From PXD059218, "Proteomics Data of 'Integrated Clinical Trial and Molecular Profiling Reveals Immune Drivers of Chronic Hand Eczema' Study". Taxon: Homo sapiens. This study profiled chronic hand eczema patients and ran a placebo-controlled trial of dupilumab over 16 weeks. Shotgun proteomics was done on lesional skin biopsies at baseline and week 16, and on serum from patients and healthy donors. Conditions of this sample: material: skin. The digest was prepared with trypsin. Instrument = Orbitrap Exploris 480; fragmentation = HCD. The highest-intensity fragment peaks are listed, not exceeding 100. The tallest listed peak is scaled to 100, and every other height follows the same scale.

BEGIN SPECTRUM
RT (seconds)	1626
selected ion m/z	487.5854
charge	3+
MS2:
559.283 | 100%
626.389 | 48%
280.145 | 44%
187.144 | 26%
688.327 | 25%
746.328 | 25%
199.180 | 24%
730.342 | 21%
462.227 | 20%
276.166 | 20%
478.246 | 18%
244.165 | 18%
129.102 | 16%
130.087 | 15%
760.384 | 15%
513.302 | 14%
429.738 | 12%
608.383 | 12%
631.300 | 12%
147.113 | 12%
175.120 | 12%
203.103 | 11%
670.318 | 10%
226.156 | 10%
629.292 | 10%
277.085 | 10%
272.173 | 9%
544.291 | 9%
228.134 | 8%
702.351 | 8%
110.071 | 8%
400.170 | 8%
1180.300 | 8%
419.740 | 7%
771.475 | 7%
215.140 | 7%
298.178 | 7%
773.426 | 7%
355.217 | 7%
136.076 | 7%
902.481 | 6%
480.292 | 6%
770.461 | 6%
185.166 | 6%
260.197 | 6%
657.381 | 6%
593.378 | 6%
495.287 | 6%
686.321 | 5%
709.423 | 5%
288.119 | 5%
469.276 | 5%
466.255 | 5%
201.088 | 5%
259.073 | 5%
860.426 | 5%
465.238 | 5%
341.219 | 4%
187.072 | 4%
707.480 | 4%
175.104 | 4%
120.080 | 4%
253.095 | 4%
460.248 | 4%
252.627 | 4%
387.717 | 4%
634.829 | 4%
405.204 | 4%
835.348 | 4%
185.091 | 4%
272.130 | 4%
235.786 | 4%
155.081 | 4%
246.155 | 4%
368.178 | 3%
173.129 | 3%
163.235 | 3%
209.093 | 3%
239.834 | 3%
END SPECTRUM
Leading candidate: KPTVSIM[Oxidation]EPGETR (confidence 99%)
Elemental formula: C61H105N17O22S | Monoisotopic mass: 1459.7341 Da | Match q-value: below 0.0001 | Protein match: Tripartite motif-containing protein 29 (TRIM29, Q14134) | Location: 137-149 | Protein's organism: Homo sapiens | Measured neutral mass: 1459.734 Da
Ion assignments:
- 155.081: PG internal
- 175.120: y1
- 187.072: GE internal
- 226.156: b2
- 259.073: M[Oxidation]E-H2O internal
- 276.166: y2
- 277.085: M[Oxidation]E internal
- 280.145: y5++
- 288.119: GET internal
- 298.178: PTV internal
- 405.204: y3
- 462.227: y4
- 466.255: p-CH4SO+++
- 495.287: b5-H2O
- 513.302: b5
- 559.283: y5
- 608.383: b6-H2O
- 626.389: b6
- 670.318: y6-H2O
- 688.327: y6
- 709.423: b7-CH4SO
- 773.426: b7
- 835.348: y7
- 902.481: b8